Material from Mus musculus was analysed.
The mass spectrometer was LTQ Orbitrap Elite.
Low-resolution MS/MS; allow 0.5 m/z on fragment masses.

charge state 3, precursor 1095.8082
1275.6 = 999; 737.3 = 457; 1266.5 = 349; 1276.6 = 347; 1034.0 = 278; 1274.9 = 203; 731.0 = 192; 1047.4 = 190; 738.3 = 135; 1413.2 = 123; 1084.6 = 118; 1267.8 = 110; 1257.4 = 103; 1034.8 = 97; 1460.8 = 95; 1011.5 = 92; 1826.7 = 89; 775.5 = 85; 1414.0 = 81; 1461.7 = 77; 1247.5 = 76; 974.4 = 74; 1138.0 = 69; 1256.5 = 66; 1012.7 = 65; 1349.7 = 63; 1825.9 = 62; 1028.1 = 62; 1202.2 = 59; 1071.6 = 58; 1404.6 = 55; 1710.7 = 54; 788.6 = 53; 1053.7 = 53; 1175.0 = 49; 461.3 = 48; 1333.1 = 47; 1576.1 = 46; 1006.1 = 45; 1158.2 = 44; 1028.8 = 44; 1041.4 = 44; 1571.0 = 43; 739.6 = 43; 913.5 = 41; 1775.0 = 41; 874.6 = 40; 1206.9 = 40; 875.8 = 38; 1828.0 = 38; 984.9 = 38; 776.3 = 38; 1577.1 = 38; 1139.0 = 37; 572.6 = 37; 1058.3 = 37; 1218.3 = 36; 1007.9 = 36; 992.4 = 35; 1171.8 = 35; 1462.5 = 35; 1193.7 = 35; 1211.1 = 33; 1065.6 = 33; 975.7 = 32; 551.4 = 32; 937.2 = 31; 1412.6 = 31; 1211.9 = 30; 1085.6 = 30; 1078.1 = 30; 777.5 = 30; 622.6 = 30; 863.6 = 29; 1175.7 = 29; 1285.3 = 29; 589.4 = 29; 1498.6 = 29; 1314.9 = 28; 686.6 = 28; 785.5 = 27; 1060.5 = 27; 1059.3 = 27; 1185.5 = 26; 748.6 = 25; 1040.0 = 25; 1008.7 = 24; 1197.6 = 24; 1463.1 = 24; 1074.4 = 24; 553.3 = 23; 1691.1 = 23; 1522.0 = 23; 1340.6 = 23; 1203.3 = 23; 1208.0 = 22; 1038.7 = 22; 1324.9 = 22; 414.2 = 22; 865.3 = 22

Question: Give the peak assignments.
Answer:
- y3, 461.3
- y4, 589.4
- y6, 775.5
- y7, 874.6
- y8, 1011.5
- y10, 1275.6
- y12, 1460.8
- y12²⁺, 731.0
- y13²⁺, 788.6
- y19²⁺, 1158.2
- y21²⁺, 1274.9
- y25³⁺, 1034.0
- b6, 737.3
- b14, 1710.7
- b15²⁺, 913.5
- b17²⁺, 1006.1
- b19²⁺, 1138.0
- y18-H2O²⁺, 1084.6
- b26³⁺ or b18-H2O²⁺, 1047.4
- y21-H2O²⁺ or y21-NH3²⁺, 1266.5
- b6 iso1, 738.3
- y6 iso1, 776.3
- y8 iso1, 1012.7
- y10 iso1, 1276.6
- y12 iso1, 1461.7

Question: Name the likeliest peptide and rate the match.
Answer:
1. GEFKC(cam)DPHEATC(cam)YDDGKTYHVGEQWQK 99%